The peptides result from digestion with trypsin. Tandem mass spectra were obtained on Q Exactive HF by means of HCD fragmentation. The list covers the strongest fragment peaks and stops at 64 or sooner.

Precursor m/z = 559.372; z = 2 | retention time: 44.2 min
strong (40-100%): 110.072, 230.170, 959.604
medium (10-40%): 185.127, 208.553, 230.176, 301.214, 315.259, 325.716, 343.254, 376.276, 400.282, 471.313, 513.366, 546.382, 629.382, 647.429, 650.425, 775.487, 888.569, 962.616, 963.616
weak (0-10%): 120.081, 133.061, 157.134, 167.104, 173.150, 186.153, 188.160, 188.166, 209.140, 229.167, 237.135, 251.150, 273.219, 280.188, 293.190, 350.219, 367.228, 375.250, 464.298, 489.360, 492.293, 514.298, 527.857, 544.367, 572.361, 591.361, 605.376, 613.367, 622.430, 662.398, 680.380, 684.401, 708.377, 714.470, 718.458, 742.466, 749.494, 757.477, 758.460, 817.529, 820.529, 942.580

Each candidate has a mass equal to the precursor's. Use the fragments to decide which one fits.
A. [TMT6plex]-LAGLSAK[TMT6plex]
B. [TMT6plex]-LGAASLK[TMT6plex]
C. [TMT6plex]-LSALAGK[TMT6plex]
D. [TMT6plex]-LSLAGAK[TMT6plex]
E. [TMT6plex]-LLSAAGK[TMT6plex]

B, i.e. [TMT6plex]-LGAASLK[TMT6plex].

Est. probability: 95%
Peak assignments:
230.170,tag ion
315.259,a1
343.254,b1
376.276,y1
471.313,b3
489.360,y2
629.382,b5
647.429,y4
714.470,a6
742.466,b6
757.477,y6-18
758.460,y6-17
775.487,y6